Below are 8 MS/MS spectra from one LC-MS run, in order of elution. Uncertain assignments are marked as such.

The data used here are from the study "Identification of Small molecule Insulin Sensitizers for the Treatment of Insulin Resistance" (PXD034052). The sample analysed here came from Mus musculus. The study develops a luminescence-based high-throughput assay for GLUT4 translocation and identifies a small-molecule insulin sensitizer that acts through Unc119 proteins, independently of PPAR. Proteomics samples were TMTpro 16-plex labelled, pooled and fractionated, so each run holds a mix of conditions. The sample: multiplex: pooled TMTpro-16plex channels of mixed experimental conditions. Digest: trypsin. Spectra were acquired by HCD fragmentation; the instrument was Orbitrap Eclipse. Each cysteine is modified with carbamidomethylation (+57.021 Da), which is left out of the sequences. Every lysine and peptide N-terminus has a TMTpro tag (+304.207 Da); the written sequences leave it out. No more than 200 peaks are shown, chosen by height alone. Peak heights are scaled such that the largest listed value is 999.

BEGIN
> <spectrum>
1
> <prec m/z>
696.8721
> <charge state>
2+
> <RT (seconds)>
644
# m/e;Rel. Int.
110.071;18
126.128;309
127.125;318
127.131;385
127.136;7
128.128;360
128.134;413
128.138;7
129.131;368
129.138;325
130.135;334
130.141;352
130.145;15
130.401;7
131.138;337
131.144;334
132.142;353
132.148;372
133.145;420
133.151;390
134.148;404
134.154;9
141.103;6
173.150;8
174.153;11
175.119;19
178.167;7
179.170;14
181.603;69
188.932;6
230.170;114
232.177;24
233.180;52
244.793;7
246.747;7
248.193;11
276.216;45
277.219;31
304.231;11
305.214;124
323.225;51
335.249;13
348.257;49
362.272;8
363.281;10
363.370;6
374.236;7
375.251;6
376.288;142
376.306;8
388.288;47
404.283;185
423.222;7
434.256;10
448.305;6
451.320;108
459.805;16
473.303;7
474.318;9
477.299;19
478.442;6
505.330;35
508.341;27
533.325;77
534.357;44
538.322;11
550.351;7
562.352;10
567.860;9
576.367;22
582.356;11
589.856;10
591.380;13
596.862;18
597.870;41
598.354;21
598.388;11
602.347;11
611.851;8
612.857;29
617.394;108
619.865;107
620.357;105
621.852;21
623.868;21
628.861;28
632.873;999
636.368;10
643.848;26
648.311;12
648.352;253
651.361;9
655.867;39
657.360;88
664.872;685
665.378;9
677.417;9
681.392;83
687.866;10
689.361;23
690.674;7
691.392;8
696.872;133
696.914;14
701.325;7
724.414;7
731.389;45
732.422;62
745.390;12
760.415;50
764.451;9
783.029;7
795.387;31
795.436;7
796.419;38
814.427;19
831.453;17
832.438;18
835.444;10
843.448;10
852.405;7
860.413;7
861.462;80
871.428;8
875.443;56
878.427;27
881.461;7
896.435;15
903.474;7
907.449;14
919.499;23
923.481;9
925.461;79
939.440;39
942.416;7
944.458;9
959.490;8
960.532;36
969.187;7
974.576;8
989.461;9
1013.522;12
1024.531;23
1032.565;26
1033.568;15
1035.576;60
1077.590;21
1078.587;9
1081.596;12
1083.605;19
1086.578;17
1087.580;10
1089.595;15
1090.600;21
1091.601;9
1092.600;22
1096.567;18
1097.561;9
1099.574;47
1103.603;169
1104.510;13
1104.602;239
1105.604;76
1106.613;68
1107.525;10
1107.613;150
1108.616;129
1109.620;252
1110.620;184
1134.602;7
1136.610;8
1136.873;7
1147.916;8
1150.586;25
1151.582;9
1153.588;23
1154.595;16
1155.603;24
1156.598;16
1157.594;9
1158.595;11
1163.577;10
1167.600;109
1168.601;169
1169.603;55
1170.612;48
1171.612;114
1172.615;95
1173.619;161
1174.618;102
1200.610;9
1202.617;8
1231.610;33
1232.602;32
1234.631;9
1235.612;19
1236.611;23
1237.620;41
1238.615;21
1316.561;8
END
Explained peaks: nothing assigned
Candidates: not identified

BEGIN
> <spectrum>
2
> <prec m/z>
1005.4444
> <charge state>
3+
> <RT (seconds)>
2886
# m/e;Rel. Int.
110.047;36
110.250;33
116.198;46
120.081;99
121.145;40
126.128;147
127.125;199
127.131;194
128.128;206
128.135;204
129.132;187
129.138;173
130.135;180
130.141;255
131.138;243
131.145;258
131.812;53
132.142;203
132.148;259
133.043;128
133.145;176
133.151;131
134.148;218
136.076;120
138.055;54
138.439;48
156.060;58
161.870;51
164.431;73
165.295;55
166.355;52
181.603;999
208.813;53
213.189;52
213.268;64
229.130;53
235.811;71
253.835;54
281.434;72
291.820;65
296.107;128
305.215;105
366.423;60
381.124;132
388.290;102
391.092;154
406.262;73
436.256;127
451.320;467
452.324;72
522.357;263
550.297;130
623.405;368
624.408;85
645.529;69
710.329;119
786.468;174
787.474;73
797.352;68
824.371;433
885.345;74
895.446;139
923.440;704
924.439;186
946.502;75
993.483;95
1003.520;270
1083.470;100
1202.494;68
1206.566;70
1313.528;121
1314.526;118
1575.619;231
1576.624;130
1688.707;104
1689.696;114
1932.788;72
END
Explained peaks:
120.081,immonium F
126.128,reporter ion
127.125,reporter ion
127.131,reporter ion
128.128,reporter ion
128.135,reporter ion
129.132,reporter ion
129.138,reporter ion
130.135,reporter ion
130.141,reporter ion
131.138,reporter ion
131.145,reporter ion
132.142,reporter ion
132.148,reporter ion
133.043,immonium C(cam)
133.145,reporter ion
133.151,reporter ion
134.148,reporter ion
136.076,immonium Y
305.215,cleaved tag
381.124,CYG internal
391.092,CDD internal
436.256,b1
451.320,y1
452.324,y1 M+1
522.357,y2
550.297,b2
623.405,y3
624.408,y3 M+1
710.329,b3
786.468,y4
787.474,y4 M+1
824.371,b4
895.446,a5
923.440,b5
924.439,b5 M+1
946.502,y5
1003.520,y6
1083.470,b6
1313.528,b8
1314.526,b8 M+1
1575.619,b10
1576.624,b10 M+1
1688.707,b11
Candidates:
1) MNCNVCDDFDLCYGCYTAK (99%)
Precursor error: +2.6 ppm | Stretches of unproven order: F9-D10, C12-Y13

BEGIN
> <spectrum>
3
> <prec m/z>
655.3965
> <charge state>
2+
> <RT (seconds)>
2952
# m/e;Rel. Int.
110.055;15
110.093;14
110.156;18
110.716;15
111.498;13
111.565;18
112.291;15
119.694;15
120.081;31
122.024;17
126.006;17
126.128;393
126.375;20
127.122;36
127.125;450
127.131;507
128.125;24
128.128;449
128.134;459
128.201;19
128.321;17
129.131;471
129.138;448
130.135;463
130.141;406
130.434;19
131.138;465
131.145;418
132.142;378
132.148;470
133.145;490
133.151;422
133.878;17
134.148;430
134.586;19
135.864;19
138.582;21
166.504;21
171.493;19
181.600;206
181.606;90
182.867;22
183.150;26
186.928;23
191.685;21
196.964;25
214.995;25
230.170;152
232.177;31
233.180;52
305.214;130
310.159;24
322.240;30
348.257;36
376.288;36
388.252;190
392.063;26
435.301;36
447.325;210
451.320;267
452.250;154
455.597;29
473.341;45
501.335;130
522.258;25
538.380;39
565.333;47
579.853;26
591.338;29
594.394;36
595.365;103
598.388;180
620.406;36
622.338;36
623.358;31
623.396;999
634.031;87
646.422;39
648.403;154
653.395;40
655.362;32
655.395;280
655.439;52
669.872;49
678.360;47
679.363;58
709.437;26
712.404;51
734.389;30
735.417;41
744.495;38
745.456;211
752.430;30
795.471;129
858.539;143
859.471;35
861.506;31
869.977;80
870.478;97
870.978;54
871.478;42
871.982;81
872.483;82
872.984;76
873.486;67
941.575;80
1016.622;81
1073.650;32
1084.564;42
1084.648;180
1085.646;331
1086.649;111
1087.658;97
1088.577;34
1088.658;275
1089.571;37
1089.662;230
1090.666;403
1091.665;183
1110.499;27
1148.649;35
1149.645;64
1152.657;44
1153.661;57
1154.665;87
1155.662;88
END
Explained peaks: nothing assigned
Candidates: no reliable match

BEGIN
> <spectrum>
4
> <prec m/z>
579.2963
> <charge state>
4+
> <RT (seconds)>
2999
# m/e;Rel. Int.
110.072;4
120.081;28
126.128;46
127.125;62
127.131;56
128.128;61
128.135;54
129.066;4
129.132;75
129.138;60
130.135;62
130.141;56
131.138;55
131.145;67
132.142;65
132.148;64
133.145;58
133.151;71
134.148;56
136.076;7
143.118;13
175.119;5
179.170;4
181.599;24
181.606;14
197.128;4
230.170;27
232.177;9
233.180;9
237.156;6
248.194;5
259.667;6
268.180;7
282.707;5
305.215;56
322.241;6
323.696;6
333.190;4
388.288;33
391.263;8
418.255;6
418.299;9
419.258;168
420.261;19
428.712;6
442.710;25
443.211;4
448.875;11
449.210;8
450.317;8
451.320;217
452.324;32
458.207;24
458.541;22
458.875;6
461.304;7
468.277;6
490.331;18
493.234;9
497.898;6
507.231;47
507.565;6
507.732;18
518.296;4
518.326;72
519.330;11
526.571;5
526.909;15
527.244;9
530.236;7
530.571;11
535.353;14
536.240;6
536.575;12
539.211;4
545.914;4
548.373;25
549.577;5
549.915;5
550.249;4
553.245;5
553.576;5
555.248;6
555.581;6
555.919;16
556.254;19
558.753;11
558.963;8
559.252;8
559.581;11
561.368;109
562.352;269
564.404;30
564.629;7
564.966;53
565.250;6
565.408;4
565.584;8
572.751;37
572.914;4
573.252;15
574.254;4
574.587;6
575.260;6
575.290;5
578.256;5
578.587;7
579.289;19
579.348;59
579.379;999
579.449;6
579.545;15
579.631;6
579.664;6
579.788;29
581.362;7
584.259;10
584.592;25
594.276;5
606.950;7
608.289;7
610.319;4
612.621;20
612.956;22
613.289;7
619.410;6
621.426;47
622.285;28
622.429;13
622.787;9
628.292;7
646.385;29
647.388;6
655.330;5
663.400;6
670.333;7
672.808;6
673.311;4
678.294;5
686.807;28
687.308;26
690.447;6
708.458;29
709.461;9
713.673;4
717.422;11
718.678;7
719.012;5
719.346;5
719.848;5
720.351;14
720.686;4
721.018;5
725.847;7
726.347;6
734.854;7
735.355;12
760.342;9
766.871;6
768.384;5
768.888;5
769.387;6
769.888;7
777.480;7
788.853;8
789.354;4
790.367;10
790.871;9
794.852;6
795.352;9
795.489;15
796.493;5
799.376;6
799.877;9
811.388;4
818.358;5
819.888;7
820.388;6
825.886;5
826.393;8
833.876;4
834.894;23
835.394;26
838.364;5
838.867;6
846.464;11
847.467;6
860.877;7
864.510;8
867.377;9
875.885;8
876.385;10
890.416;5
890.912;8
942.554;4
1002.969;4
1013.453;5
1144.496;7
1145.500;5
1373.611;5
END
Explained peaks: nothing assigned
Candidates: none found

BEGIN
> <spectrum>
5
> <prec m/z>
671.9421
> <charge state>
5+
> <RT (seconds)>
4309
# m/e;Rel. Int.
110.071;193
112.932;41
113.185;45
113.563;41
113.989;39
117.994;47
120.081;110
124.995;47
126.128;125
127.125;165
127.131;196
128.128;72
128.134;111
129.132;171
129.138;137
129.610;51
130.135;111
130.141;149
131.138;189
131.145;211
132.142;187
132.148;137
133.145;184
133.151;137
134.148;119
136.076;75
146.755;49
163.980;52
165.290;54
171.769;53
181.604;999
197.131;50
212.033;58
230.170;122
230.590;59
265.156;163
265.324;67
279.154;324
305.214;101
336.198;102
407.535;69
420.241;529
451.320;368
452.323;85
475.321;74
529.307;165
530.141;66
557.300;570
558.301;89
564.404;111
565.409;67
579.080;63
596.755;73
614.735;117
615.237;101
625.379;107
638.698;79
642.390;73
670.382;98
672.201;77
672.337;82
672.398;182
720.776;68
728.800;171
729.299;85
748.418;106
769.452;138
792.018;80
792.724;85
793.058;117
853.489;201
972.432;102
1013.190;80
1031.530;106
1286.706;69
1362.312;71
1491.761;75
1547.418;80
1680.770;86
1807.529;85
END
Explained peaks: nothing assigned
Candidates: no reliable match

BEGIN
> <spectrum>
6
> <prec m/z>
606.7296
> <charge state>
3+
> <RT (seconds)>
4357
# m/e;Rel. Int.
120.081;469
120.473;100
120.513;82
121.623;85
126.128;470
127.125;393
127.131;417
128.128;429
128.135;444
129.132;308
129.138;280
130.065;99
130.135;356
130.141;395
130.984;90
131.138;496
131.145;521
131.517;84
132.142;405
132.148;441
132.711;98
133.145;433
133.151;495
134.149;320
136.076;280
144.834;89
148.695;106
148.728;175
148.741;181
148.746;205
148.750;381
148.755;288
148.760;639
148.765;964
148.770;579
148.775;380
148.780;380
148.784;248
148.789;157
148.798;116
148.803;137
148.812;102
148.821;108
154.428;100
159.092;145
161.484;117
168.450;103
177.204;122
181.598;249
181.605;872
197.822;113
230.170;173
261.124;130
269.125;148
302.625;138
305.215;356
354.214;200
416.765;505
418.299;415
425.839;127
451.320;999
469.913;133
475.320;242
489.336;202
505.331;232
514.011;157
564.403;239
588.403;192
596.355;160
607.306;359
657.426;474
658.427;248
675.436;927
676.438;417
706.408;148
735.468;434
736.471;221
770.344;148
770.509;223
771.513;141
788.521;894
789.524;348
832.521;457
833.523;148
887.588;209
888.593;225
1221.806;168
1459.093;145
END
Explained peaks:
126.128,reporter ion
127.125,reporter ion
127.131,reporter ion
128.128,reporter ion
128.135,reporter ion
129.132,reporter ion
129.138,reporter ion
130.135,reporter ion
130.141,reporter ion
131.138,reporter ion
131.145,reporter ion
132.142,reporter ion
132.148,reporter ion
133.145,reporter ion
133.151,reporter ion
134.149,reporter ion
269.125,PGGG internal
305.215,cleaved tag
416.765,y6++
418.299,b1
451.320,y1
475.320,b2
564.403,y2
588.403,b3
657.426,b4-H2O
658.427,b4-H2O M+1
675.436,b4
676.438,b4 M+1
735.468,y5
736.471,y5 M+1
770.509,b5-H2O
771.513,b5-H2O M+1
788.521,b5
789.524,b5 M+1
832.521,y6
833.523,y6 M+1
887.588,b6
888.593,b6 M+1
Candidates:
1) LGLSLVVPGGGIK (99%)
Precursor error: +1.9 ppm | Stretches of unproven order: none

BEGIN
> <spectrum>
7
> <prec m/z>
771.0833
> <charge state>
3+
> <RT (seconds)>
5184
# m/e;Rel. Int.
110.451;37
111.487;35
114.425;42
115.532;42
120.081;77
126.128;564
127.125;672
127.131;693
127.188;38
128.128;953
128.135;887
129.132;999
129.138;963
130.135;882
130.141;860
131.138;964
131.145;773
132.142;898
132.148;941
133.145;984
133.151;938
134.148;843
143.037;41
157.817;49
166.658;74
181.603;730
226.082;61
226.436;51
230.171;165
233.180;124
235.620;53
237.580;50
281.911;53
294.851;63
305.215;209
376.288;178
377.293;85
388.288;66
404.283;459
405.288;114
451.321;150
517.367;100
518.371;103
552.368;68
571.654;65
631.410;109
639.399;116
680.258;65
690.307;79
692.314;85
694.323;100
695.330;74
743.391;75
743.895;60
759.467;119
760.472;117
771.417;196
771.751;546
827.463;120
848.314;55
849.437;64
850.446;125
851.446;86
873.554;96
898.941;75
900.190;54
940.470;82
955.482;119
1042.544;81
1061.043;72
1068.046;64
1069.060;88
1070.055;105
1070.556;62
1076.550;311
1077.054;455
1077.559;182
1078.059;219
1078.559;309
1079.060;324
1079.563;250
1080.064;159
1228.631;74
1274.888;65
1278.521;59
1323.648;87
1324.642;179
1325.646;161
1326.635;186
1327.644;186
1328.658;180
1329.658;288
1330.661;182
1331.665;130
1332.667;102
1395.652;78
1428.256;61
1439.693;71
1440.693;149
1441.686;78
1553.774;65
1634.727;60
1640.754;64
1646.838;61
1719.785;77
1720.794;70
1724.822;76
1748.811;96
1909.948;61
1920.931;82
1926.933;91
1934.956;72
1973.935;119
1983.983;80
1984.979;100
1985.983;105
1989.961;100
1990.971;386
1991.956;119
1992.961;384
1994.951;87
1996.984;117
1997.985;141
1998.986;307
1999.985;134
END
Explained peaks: nothing assigned
Candidates: unidentified

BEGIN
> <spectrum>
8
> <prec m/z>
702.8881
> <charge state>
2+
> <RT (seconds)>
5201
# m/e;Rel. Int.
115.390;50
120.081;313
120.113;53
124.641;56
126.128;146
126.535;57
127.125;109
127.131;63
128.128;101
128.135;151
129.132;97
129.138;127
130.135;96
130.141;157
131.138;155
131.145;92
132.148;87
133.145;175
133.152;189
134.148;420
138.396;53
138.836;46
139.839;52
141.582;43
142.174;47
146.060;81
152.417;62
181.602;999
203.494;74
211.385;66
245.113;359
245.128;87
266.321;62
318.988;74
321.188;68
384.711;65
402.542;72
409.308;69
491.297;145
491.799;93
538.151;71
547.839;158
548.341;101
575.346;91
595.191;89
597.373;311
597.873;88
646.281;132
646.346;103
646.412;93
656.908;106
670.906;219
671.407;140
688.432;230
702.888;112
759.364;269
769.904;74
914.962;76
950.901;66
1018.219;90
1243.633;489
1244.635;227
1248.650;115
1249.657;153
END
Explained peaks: nothing assigned
Candidates: unknown